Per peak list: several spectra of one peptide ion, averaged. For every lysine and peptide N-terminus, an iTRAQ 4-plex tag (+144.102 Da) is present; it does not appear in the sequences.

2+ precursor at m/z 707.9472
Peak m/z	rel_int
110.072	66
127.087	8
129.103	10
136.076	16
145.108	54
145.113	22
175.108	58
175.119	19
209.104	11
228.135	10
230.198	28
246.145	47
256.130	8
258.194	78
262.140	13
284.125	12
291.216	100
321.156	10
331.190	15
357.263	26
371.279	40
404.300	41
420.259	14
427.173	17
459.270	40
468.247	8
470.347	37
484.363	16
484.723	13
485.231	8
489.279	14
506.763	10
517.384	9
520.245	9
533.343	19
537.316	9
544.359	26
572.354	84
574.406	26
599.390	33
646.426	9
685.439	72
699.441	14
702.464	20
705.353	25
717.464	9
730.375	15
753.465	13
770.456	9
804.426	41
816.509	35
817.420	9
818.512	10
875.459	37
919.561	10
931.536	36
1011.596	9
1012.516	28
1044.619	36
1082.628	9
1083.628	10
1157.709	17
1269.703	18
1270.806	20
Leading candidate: LILDNGAGLIK
Conf.: 99%
Calculated monoisotopic mass: 1413.8799 Da | Share of listed intensity explained: 42% | Stretches of unproven order: none
Ion assignments:
m/z 291.216: y1
m/z 404.300: y2
m/z 517.384: y3
m/z 574.406: y4
m/z 702.464: y6
m/z 816.509: y7
m/z 931.536: y8
m/z 1044.619: y9
m/z 1157.709: y10
m/z 258.194: b1
m/z 371.279: b2
m/z 484.363: b3
m/z 599.390: b4
m/z 770.456: b6
m/z 1011.596: b9
m/z 685.439: y6-17
m/z 230.198: a1
m/z 699.441: prec-17^2+
m/z 145.108: whole tag

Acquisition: The sample under study is from Plasmodium falciparum. These are HCD spectra.